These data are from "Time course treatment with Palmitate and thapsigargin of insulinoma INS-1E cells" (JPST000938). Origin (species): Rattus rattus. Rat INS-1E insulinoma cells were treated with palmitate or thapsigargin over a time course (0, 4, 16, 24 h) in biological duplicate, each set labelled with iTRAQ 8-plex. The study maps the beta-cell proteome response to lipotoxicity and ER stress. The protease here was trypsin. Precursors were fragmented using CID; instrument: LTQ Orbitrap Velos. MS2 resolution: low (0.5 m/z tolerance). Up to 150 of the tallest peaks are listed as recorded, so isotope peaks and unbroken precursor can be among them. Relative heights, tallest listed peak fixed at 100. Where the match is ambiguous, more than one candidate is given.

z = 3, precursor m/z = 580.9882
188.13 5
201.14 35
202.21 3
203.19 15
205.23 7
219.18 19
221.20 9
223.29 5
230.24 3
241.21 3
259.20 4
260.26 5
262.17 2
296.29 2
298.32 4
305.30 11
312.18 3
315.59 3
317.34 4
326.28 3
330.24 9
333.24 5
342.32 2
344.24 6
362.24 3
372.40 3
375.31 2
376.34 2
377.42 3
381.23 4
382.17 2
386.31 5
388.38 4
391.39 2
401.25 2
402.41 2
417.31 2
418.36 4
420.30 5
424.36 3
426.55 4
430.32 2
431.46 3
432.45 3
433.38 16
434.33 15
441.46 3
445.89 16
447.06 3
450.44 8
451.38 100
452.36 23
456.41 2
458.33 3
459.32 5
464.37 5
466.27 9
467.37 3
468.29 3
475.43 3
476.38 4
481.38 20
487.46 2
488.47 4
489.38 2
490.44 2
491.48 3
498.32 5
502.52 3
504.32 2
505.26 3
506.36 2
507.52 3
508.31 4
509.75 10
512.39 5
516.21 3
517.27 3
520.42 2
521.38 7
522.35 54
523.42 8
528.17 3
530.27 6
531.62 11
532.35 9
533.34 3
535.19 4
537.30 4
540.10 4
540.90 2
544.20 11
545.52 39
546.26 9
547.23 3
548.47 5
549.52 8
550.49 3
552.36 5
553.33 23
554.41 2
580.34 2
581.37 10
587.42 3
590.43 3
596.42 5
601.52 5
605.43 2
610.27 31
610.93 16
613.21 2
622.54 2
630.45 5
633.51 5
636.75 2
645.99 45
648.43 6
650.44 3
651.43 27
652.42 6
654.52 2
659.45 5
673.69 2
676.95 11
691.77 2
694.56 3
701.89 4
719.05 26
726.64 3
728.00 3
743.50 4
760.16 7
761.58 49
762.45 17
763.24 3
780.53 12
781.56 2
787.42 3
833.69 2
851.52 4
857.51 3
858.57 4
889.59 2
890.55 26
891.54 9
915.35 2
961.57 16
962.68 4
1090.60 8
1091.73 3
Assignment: (+304.21)-QQSLEAEEAK(+304.21)
Conf.: very strong, 99%
Not ruled out: n/a
Error: -5.0 ppm
Bond coverage: 8 of 9
Source protein: Drebrin (Dbn1, Q07266)
Measured neutral mass: 1739.943 Da
Order taken from the database: Q2-S3
Interpreted peaks:
  451.38 y1
  522.35 y2
  761.58 b4
  645.99 b9++
  545.52 b7++
  610.27 b8++
  651.43 y3
  890.55 b5
  452.36 y1 isotope
  481.38 b6++
  433.38 b1
  445.89 b5++
  961.57 b6
  780.53 y4
  891.54 b5 isotope
  523.42 y2 isotope
  1090.60 b7
  648.43 b3
  652.42 y3 isotope
  962.68 b6 isotope
  851.52 y5
  1091.73 b7 isotope
  781.56 y4 isotope